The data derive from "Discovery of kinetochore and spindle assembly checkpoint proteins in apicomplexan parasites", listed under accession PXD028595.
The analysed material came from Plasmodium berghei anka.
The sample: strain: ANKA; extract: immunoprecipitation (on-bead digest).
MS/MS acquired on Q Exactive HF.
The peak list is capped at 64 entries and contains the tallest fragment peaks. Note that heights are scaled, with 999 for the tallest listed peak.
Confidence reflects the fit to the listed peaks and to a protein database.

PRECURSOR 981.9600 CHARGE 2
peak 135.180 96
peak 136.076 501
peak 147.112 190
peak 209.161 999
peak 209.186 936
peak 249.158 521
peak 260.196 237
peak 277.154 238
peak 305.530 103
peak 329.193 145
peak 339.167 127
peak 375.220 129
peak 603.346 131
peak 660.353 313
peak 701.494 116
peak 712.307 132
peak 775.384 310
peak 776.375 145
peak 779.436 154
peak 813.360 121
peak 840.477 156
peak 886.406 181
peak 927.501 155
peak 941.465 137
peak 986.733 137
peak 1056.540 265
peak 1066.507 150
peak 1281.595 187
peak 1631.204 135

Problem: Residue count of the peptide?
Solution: It has 16 residues.

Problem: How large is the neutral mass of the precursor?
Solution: It is 1961.905 Da, since (m/z − 1.00728) × 2 gives that value.

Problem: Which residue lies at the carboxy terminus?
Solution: That is lysine (K).

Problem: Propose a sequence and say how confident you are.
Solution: YIYNQNTYQN[+0.9840]GDIDIK
Estimated confidence: confident

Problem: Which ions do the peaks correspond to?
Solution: imm(Y) (136.076), y1 (147.112), a2 (249.158), y2 (260.196), b2 (277.154), y3 (375.220), y6 (660.353), y7 (775.384), y7+i (776.375), y8-NH3 (886.406), y9 (1066.507), y11 (1281.595)

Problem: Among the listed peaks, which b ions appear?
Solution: b2.